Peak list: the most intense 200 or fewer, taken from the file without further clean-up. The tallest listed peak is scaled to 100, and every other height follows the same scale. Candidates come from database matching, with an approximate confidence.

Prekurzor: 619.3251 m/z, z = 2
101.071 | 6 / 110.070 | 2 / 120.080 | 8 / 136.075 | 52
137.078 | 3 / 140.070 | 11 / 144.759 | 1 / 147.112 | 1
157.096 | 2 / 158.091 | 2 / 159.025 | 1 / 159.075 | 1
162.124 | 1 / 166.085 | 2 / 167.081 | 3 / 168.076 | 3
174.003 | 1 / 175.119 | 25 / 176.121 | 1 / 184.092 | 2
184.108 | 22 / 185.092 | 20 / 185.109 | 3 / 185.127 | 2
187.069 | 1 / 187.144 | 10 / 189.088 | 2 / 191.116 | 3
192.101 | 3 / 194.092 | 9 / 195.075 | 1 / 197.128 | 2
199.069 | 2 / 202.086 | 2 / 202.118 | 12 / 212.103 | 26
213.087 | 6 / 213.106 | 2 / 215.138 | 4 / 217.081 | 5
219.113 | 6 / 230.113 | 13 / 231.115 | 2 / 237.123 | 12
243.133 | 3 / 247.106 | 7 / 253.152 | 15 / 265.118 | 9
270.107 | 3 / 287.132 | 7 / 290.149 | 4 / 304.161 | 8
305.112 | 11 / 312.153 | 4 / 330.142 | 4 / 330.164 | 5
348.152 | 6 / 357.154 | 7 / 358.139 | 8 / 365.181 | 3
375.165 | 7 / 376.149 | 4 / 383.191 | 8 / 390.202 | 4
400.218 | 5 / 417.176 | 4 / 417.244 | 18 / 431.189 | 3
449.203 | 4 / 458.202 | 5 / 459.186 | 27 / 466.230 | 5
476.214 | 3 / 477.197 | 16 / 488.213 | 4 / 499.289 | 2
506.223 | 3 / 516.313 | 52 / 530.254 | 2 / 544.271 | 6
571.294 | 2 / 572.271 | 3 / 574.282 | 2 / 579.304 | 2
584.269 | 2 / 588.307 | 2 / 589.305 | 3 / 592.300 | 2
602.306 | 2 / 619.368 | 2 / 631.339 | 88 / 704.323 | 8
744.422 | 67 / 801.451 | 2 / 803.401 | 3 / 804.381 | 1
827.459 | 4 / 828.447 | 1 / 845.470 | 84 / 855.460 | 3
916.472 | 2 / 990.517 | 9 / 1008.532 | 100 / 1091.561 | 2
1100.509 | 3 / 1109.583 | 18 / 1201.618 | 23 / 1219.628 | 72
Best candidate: QTYTLDVLER
Assignment confidence: 99%
Modifications: none
Elemental formula: C54H88N14O19
Matched intensity: 65%
Backbone bonds with an ion: 9 of 9
Residues the ladder does not order: none
Fragment matches: y1 at 175.119; y2 at 304.161; y3 at 417.244; y4 at 516.313; y5 at 631.339; y6 at 744.422; y7 at 845.470; y8 at 1008.532; y9 at 1109.583; b2 at 230.113; y1-NH3 at 158.091; y2-NH3 at 287.132; y3-NH3 at 400.218; y4-NH3 at 499.289; y7-H2O at 827.459; y7-NH3 at 828.447; y8-H2O at 990.517; y9-H2O at 1091.561; b2-H2O at 212.103; b2-NH3 at 213.087; b3-H2O at 375.165; b3-NH3 at 376.149; b4-H2O at 476.214; b4-NH3 at 477.197; b6-H2O at 704.323; b7-NH3 at 804.381; b8-H2O at 916.472; a1 at 101.071; a2 at 202.118; a3 at 365.181; TL-CO internal at 187.144; TL-H2O internal at 197.128; TL internal at 215.138; TY-CO internal at 237.123; LE internal at 243.133; TY-H2O internal at 247.106; TY internal at 265.118; TLD-H2O internal at 312.153; TLD internal at 330.164; imm(Y) at 136.075; imm(Y) 13C at 137.078; y1 13C at 176.121; b2-H2O 13C at 213.106; b2 13C at 231.115

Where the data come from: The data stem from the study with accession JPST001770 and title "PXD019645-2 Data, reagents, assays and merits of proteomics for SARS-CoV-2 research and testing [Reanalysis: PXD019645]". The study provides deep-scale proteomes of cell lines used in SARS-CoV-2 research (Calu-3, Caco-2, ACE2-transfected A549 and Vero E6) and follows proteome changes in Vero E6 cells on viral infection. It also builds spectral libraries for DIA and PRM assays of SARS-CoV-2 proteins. The peptides result from digestion with trypsin. MS/MS acquired on Orbitrap Fusion Lumos.